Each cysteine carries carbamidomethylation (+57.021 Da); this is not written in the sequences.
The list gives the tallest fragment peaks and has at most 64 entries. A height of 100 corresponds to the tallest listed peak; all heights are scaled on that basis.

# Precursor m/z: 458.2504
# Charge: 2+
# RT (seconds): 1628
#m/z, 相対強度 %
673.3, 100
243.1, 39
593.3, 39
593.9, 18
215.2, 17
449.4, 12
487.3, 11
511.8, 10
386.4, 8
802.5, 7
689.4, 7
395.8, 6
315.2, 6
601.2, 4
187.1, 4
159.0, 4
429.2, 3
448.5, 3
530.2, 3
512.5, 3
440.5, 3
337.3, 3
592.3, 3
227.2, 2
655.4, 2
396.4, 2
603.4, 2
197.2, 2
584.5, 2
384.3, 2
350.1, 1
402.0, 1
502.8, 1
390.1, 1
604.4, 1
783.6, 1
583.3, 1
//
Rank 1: IEWTAPAK, firm, 99%
Modifications: none
Intensity explained: 66%
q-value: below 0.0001
Order taken from the database: P6-K8
Ions assigned:
imm. W 159.0
a2 215.2
b2 243.1
y3 315.2
y6^2+ 337.3
y4 386.4
b3 429.2
p-18^2+ 449.4
y5 487.3
b4 530.2
b5-18 583.3
b5 601.2
y6-18 655.4
y6 673.3
y7 802.5

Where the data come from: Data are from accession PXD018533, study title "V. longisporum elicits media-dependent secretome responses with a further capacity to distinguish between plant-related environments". Derived from Verticillium longisporum. Sample conditions: strain: Vl43; material: culture supernatant (exoproteome); medium: simulated xylem medium; time: 4 days in test medium after 4 days pre-culture. Enzymatic digestion was performed using trypsin. Mass spectrometer: LTQ Orbitrap Velos. Fragmentation method: CID. Low-resolution MS/MS; allow 0.5 m/z on fragment masses.